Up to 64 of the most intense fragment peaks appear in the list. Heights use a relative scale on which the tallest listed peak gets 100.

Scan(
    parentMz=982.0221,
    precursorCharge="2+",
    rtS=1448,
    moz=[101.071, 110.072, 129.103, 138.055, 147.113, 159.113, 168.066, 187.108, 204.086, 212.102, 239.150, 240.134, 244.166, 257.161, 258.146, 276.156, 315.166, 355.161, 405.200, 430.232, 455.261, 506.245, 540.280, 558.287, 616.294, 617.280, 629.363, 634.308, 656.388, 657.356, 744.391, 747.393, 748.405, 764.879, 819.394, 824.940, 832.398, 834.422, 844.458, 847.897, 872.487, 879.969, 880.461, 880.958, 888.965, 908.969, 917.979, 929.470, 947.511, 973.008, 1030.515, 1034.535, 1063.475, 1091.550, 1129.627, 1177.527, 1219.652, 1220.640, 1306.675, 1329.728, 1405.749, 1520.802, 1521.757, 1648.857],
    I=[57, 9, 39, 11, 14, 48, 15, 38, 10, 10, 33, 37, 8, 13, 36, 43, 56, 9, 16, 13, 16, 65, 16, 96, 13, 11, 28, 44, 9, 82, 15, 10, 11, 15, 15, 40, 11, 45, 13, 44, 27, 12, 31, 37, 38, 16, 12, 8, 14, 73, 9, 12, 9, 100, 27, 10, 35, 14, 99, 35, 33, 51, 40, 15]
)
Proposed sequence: SVQKDVSKGSISIQTEEK, confident, 99%
Modifications: none; Error: +1.4 ppm; From protein: Semenogelin-2 (SEMG2, Q02383); Protein's organism: Homo sapiens
Assignments: 101.07 [immonium Q], 129.10 [y1-H2O], 147.11 [y1], 159.11 [a2], 187.11 [b2], 257.16 [internal QK], 258.15 [y2-H2O], 276.16 [y2], 315.17 [b3], 405.20 [y3], 430.23 [internal KDVS], 506.25 [y4], 540.28 [b5-H2O], 558.29 [b5], 616.29 [y5-H2O], 617.28 [y5-NH3], 629.36 [a6], 634.31 [y5], 657.36 [b6], 744.39 [b7], 747.39 [y6], 824.94 [y15^2], 834.42 [y7], 844.46 [b16^2], 872.49 [b8], 879.97 [y16-H2O^2], 880.46 [y16-NH3^2], 880.96 [y16-NH3^2 13C], 888.97 [y16^2], 908.97 [b17^2], 947.51 [y8], 973.01 [p-H2O^2], 1034.54 [y9], 1091.55 [y10], 1129.63 [b11], 1219.65 [y11], 1306.68 [y12], 1329.73 [b13], 1405.75 [y13], 1520.80 [y14], 1648.86 [y15]

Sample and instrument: The sample was taken from Homo sapiens. Conditions of this sample: material: ejaculated spermatozoa. The digestion used trypsin. Ions fragmented via HCD.